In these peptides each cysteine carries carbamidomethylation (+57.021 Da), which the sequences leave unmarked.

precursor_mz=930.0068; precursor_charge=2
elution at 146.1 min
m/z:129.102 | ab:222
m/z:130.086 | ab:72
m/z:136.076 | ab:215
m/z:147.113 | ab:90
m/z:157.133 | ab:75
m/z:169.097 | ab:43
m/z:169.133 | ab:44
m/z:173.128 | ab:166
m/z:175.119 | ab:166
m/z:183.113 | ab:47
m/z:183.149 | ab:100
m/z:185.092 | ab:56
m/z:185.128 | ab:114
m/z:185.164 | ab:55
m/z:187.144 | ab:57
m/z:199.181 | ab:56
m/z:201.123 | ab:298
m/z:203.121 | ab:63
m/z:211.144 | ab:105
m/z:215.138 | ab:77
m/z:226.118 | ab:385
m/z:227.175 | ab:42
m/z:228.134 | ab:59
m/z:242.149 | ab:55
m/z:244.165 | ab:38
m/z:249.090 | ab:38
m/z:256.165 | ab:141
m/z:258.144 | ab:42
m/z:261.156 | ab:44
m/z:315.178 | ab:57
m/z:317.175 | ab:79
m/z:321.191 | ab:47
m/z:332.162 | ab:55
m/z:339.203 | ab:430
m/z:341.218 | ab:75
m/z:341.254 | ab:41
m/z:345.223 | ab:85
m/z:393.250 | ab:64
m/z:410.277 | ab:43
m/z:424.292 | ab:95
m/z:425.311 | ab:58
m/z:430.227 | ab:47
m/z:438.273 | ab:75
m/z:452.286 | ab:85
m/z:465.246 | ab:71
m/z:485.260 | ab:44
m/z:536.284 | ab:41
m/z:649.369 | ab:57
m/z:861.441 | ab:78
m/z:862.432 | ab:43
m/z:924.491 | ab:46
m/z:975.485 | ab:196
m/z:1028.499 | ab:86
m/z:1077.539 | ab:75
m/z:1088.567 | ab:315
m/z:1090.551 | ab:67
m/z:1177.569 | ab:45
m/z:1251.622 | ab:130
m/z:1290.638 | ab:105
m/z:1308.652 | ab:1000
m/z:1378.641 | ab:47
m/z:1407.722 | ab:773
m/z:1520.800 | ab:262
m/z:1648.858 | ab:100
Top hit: LPQIVGYLNSQTAELGR (prob. 0.99)
Chemical formula: C82H135N23O26
Precursor error: +2.3 ppm
Backbone bonds with an ion: 10 of 16
Assignments: 175.119 is y1; 345.223 is y3; 861.441 is y8; 975.485 is y9; 1088.567 is y10; 1251.622 is y11; 1308.652 is y12; 1407.722 is y13; 1520.800 is y14; 1648.858 is y15; 211.144 is b2; 339.203 is b3; 452.286 is b4; 1290.638 is y12-H2O; 321.191 is b3-H2O; 183.149 is a2; 424.292 is a4; 226.118 is internal PQ; 228.134 is internal LN; 242.149 is internal QI; 341.218 is internal QIV; 438.273 is internal PQIV; 136.076 is imm(Y)

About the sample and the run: The biological material was derived from Schistosoma mansoni. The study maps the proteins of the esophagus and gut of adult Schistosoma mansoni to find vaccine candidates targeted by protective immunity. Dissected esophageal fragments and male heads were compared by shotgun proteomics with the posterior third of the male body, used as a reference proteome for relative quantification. enzyme=trypsin.